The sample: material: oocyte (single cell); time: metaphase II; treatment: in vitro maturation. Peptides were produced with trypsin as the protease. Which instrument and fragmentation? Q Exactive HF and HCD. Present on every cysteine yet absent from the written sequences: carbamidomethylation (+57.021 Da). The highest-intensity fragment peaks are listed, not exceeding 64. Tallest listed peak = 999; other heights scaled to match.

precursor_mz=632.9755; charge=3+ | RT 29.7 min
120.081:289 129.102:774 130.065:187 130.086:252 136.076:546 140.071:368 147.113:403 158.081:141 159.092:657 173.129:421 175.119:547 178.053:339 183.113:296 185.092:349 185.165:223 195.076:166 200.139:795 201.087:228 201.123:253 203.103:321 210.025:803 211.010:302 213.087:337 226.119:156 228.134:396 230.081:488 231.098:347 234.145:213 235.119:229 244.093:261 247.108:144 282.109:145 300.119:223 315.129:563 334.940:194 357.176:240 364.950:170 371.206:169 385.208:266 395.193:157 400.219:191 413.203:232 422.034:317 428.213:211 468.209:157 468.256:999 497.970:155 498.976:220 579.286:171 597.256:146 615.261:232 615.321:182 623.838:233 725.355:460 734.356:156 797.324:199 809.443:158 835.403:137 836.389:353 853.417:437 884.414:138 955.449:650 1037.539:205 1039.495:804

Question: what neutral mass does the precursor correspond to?
The calculation (m/z − 1.00728) × 3 returns 1895.905 Da.

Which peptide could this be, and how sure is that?
ETSLAENIWQEQPHSK
Probability: 99%
Alternative assignments: none close

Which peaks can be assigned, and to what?
y1-H2O 129.102
y1-NH3 130.086
y1 147.113
W immonium 159.092
a2 203.103
b2-H2O 213.087
y4-NH3 2+ 226.119
b2 231.098
y2 234.145
b3-H2O 300.119
internal-AEN 315.129
internal-ENI 357.176
y3 371.206
b4-H2O 413.203
internal-LAEN 428.213
y4 468.256
y5-NH3 579.286
y6 725.355
y7-H2O 835.403
y7-NH3 836.389
y7 853.417
y8 1039.495

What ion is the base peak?
At m/z 468.256: y4, corresponding to the last 4 residues (PHSK), charge 1+.